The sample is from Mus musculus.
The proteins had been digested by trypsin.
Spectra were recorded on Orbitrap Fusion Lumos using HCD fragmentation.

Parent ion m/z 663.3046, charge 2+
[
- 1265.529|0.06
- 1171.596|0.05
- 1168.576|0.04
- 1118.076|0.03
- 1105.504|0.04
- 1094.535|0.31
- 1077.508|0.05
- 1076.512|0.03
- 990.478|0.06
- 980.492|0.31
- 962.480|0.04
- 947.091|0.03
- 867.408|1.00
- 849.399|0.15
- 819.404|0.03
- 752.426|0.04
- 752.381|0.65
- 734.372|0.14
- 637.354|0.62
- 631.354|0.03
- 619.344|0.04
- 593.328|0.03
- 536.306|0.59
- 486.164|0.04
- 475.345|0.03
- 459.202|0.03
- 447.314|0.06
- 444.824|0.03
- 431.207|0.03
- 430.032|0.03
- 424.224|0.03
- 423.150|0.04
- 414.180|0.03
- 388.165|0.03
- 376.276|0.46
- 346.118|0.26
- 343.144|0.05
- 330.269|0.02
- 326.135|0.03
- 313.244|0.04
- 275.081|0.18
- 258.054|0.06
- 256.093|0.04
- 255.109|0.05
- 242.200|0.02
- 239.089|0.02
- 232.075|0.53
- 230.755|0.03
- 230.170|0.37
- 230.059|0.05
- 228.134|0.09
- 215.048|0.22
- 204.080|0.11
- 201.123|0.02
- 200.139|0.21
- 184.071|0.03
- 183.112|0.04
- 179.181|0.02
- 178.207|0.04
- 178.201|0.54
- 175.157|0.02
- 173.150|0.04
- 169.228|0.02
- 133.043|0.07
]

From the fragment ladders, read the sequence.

Precursor neutral mass is 1324.595 Da (m/z 663.3046, charge state 2+).

For the y series, read from the C-terminus and start from water plus a proton (19.018):
y1 376.276: +357.258 = K(+229.16)
y2 536.306: +160.030 = C(+57.02)
y3 637.354: +101.048 = T
y4 752.381: +115.027 = D
y5 867.408: +115.027 = D
y6 980.492: +113.084 = L/I
y7 1094.535: +114.043 = N
MH+ - last y ion: 231.07 = maybe A + C(+57.02); order not shown

b ladder from the N-terminus, baseline proton = 1.007:
b2 232.075: +231.068 = maybe A + C(+57.02); order not shown
b3 346.118: +114.043 = N
b4 459.202: +113.084 = L/I

Together the steps give <231.068>NLDDTC(cam)K(tmt), with each open stretch written as its mass. Each L may be isoleucine.

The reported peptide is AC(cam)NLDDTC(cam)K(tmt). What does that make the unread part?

231.068 = AC(cam) (calculated 231.068)
Calculated mass 1324.595 Da; observed 1324.595 Da.

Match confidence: 0.99
Fragment ions: y5 867.408, y4 752.381, y3 637.354, y2 536.306, b2 232.075, y1 376.276, cleaved tag 230.170, y7 1094.535, y6 980.492, b3 346.118, NL-CO internal 200.139, C(cam)N internal 275.081, y5-H2O 849.399, y4-H2O 734.372, a2 204.080, NL internal 228.134, imm(C(cam)) 133.043, y7-NH3 1077.508, y3-H2O 619.344, y6-H2O 962.480, C(cam)NL internal 388.165, a4 431.207, b4 459.202